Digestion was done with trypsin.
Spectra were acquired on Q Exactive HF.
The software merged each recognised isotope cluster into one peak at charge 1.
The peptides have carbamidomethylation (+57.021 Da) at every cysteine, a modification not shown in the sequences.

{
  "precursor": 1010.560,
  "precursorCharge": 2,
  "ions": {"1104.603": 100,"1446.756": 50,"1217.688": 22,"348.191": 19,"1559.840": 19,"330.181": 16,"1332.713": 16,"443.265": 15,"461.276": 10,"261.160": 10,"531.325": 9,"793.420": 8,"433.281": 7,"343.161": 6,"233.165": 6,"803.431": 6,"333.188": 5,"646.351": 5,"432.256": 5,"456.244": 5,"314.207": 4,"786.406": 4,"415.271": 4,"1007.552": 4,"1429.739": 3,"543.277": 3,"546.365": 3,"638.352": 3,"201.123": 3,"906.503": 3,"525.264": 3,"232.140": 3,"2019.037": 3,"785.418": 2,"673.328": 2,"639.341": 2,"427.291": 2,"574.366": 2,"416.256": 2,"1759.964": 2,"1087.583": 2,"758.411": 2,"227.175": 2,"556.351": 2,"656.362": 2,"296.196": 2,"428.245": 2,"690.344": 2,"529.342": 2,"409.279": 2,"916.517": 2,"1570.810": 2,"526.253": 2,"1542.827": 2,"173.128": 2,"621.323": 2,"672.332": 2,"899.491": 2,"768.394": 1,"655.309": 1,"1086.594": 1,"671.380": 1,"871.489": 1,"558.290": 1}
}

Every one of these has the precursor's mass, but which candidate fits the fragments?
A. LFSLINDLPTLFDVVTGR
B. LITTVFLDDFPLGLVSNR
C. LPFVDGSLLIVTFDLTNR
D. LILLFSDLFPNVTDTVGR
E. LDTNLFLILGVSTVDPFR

Pick A, LFSLINDLPTLFDVVTGR. Count of matched b and y ions: 19 for A, 1 for B, 0 for C, 3 for D and 0 for E.

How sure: 0.99
Peak assignments: 173.128 [int. SL-CO], 201.123 [int. SL], 227.175 [int. LI], 232.140 [y2], 233.165 [a2], 261.160 [b2], 296.196 [int. SLI-H2O], 314.207 [int. SLI], 330.181 [b3-H2O], 333.188 [y3], 343.161 [int. IND], 348.191 [b3], 432.256 [y4], 433.281 [a4], 443.265 [b4-H2O], 456.244 [int. LIND], 461.276 [b4], 531.325 [y5], 556.351 [b5-H2O], 646.351 [y6], 671.380 [b6-NH3], 785.418 [b7-H2O], 786.406 [b7-NH3], 793.420 [y7], 803.431 [b7], 899.491 [b8-NH3], 906.503 [y8], 916.517 [b8], 1007.552 [y9], 1086.594 [y10-H2O], 1087.583 [y10-NH3], 1104.603 [y10], 1217.688 [y11], 1332.713 [y12], 1429.739 [y13-NH3], 1446.756 [y13], 1542.827 [y14-NH3], 1559.840 [y14], 1759.964 [y16]